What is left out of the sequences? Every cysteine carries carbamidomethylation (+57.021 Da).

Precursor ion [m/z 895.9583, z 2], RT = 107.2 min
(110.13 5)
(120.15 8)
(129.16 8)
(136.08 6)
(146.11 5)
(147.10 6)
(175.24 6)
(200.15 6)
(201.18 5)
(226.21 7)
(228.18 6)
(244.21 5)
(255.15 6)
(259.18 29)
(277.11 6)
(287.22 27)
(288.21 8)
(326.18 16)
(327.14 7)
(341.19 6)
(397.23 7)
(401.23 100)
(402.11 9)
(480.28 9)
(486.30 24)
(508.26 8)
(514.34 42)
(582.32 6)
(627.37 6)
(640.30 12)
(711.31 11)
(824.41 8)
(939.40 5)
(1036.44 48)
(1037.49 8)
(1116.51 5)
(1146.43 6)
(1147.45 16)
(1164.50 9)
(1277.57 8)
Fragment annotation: 147.10 y1, 480.28 y4, 640.30 y5, 711.31 y6, 824.41 y7, 939.40 y8, 1036.44 y9, 1164.50 y10, 1277.57 y11, 287.22 b2, 401.23 b3, 514.34 b4, 627.37 b5, 129.16 y1-H2O, 1146.43 y10-H2O, 1147.45 y10-NH3, 486.30 a4, 259.18 a2 or y2-NH3, 120.15 Imm-F, 402.11 b3 isotope, 1037.49 y9 isotope
Possible peptides:
1. (+26.02)-LFNLIQPDIACFGEK (0.90)
PTMs: an acetaldehyde adduct on the N-terminus; Precursor error: -2.9 ppm; Bonds covered: 11 of 14; Residues whose order the peaks leave open: L1-F2, F12-E14

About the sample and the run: Species: Salmonella phage SPN3US. Recorded for this sample: material: cells; medium: M9CA medium with glucose. The protease used was trypsin. Acquired on Orbitrap Fusion Lumos. The fragment scans are low resolution (about ±0.5 m/z).